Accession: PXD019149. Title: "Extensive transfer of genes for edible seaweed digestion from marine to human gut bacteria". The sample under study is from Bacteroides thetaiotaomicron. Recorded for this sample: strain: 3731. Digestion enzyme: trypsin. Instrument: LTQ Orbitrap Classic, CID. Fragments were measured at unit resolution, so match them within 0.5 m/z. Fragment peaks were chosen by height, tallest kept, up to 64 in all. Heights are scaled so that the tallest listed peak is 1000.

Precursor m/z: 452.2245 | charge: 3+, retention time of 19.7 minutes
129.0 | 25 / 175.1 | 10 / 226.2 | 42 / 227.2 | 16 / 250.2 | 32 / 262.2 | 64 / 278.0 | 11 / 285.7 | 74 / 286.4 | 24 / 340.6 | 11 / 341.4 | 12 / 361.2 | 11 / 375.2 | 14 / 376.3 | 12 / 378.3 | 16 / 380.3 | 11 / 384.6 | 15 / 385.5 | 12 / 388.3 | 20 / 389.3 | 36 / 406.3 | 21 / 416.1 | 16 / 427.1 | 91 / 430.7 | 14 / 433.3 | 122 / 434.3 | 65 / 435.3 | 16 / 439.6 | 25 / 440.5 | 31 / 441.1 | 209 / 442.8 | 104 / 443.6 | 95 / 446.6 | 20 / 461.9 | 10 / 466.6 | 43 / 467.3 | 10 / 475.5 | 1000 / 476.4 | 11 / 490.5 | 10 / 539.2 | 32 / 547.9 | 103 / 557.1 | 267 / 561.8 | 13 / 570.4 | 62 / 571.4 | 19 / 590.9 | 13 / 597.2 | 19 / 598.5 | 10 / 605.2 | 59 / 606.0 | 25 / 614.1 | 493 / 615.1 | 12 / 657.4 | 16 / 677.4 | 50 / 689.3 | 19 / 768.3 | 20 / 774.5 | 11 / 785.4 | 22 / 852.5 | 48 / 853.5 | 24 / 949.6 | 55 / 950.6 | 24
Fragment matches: 262.2 (y2), 433.3 (y4), 570.4 (y5), 285.7 (y5^2), 852.5 (y8), 427.1 (y8^2), 949.6 (y9), 475.5 (y9^2), 557.1 (y10^2), 614.1 (y11^2), 406.3 (b3), 785.4 (b7), 226.2 (b2-17), 389.3 (b3-17), 571.4 (y5 M+1), 853.5 (y8 M+1), 950.6 (y9 M+1)
What it could be:
#1 KNYPPGQHGNSR (0.99)
Mods: none
Molecular formula: C57H87N21O18
Theoretical neutral mass: 1353.6538 Da
Cleavages seen: 7 of 11
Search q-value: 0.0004
Protein match: Small ribosomal subunit protein uS4 (rpsD, Q8A4A1)
Protein positions: 29-40
Observed mass: 1353.652 Da
Order not shown by the fragments: P5-Q7, G9-N10, S11-R12